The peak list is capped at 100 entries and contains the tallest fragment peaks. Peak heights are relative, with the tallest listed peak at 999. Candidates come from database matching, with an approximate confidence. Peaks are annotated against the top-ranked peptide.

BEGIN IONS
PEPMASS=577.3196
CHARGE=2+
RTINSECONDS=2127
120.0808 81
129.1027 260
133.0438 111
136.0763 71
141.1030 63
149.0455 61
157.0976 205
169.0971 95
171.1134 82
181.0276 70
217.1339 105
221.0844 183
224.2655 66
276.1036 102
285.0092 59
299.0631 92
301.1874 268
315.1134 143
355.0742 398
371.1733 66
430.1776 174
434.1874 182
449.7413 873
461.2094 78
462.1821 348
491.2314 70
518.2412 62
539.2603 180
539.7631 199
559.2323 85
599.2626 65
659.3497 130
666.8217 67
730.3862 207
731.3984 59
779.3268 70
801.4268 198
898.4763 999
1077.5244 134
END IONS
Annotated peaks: y5 (659.3497) | y6 (730.3862) | y7 (801.4268) | y8 (898.4763) | y8(2+) (449.7413) | b2 (157.0976) | a2 (129.1027) | int PA-CO (141.1030) | int PA (169.0971)
Match: GVVPAANQIER
P(correct): 99%
Mods: none
Elemental formula: C49H84N16O16
Calculated mass: 1152.6251 Da
Error: -0.4 ppm
Bonds covered: 5 of 10
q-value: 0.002
Protein: D-xylose reductase [NAD(P)H] (AO090023000264, Q2UHY1)
Location: 182-192
Taxon: Aspergillus oryzae
Neutral mass: 1152.625 Da
Termini: one end was not made by the enzyme
Order not shown by the fragments: G1-V2, N7-R11

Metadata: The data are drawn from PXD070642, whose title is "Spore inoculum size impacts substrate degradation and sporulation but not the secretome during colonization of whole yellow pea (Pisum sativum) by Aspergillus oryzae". The study covers Lathyrus oleraceus and Aspergillus oryzae RIB40. Experimental condition: material: aqueous extract of colonized pea; time: 7 days; medium: whole yellow pea (solid-state fermentation). enzyme=trypsin. Recorded on Orbitrap Exploris 480.